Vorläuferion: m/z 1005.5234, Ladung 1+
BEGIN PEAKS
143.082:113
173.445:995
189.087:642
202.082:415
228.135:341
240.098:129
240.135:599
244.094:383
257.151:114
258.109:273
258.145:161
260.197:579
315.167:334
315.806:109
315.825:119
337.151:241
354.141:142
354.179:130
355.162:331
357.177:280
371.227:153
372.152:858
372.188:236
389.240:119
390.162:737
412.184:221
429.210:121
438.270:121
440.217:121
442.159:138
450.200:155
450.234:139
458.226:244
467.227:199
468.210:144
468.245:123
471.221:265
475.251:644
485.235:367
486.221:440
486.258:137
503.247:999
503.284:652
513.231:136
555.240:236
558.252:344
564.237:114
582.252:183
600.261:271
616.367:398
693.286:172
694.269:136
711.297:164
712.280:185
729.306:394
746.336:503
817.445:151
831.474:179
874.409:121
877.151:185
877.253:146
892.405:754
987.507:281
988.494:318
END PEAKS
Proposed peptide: STSNLNEKI, almost certain, 99%
Mods: none; Formula: C41H72N12O17; Calculated mass: 1004.5138 Da; Precursor mass error: +2.3 ppm; Share of listed intensity explained: 62%; Bonds covered: 5 of 8; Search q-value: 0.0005; From protein: Double-strand-break repair protein rad21 homolog (RAD21, O60216); Location: 198-206; Organism: Homo sapiens; Observed mass: 1004.516 Da; Order taken from the database: S1-T2, S3-N4, K8-I9
Peak labels:
- y2, 260.20
- y3, 389.24
- y4, 503.28
- y5, 616.37
- y7, 817.45
- b2, 189.09
- b4, 390.16
- b5, 503.25
- b7, 746.34
- y3-18, 371.23
- y4-17, 486.26
- b4-18, 372.15
- b5-18, 485.24
- b5-17, 486.22
- b6-17, 600.26
- b7-17, 729.31
- a5, 475.25
- precursor-18, 987.51
- precursor-17, 988.49
- int SN, 202.08
- int NL, 228.14
- int EK-18, 240.14
- int NE, 244.09
- int EK, 258.15
- int SNL, 315.17
- int NEK-18, 354.18
- int LNE, 357.18
- int NEK, 372.19
- int SNLN, 429.21
- int NLNE, 471.22

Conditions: The sample was sourced from Homo sapiens. Take into account that no protease digestion was applied to these peptides. Spectra were acquired on Orbitrap Fusion.